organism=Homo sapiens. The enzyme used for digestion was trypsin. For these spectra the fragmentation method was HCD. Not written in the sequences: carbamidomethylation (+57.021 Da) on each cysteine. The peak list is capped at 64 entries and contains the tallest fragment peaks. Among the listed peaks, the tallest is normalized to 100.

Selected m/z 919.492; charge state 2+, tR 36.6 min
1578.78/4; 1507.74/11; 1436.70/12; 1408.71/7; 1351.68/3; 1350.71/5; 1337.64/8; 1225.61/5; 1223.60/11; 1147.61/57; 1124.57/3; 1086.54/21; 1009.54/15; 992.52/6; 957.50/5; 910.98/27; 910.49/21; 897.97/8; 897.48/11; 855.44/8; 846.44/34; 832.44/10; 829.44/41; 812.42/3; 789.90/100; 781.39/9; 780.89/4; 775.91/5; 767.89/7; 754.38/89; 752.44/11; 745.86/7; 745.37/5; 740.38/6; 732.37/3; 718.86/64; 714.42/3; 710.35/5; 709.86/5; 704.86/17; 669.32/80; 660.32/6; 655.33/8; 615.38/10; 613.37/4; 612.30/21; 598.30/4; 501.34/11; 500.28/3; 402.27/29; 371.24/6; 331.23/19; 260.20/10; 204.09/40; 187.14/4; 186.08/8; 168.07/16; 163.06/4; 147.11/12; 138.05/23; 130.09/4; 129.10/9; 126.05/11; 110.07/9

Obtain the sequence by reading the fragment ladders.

The precursor is at m/z 919.492, its charge is 2+, and its neutral mass is 1836.969 Da.

y-ion ladder, read starting at the C-terminus, from H2O plus a proton (19.018):
y1 147.11: +128.09 = K
y2 260.20: +113.09 = L/I
y3 331.23: +71.03 = A
y4 402.27: +71.04 = A
y5 501.34: +99.07 = V
y6 615.38: +114.04 = N
y7 752.44: +137.06 = H
y9 1009.54: +257.10 = maybe A + W, or C(+57.02) + P, or E + Q; order not shown
y10 1124.57: +115.03 = D
y11 1225.61: +101.04 = T
Delta (MH+ - last y): 612.37 = an unread stretch

b series, read from the N-terminus, starting from a proton (1.007):
b? 371.24: +370.23 = an unread stretch
b? 500.28: +129.04 = E
b? 613.37: +113.09 = L/I
b? 714.42: +101.05 = T
b? 829.44: +115.02 = D
b? 957.50: +128.06 = Q
b? 1086.54: +129.04 = E
b? 1223.60: +137.06 = H
b? 1337.64: +114.04 = N
b? 1436.70: +99.06 = V
b? 1507.74: +71.04 = A
b? 1578.78: +71.04 = A
Subtracting water and the last b ion from MH+: 241.19 = maybe K + L/I; order not shown

Reading, N- to C-terminus: [gap 370.23]ELTDQEHNVAALK (unresolved stretches are given as masses). Leu and Ile weigh the same, so both are written L.

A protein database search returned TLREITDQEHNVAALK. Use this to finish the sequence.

370.23 = TLR (calculated 370.233)
Calculated mass 1836.969 Da; observed 1836.969 Da.

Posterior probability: 0.99
Peak assignments:
789.90: b14^2
754.38: b13^2
669.32: b11^2
718.86: b12^2
829.44: b7
846.44: b15^2
402.27: y4
910.98: parent-NH3^2
612.30: b10^2
910.49: parent-H2O^2
1086.54: b9
331.23: y3
1009.54: y9
1436.70: b12
147.11: y1
1223.60: b10
501.34: y5
1507.74: b13
752.44: y7
260.20: y2
615.38: y6
110.07: imm(H)
129.10: y1-H2O
781.39: b14-NH3^2
1337.64: b11
1408.71: a12
745.86: b13-NH3^2
371.24: b3
992.52: y9-NH3
660.32: b11-H2O^2
1225.61: y11
957.50: b8
710.35: b12-NH3^2
709.86: b12-H2O^2
745.37: b13-H2O^2
1578.78: b14
130.09: y1-NH3
780.89: b14-H2O^2
613.37: b5
187.14: a2
714.42: b6
812.42: y14^2
1124.57: y10
500.28: b4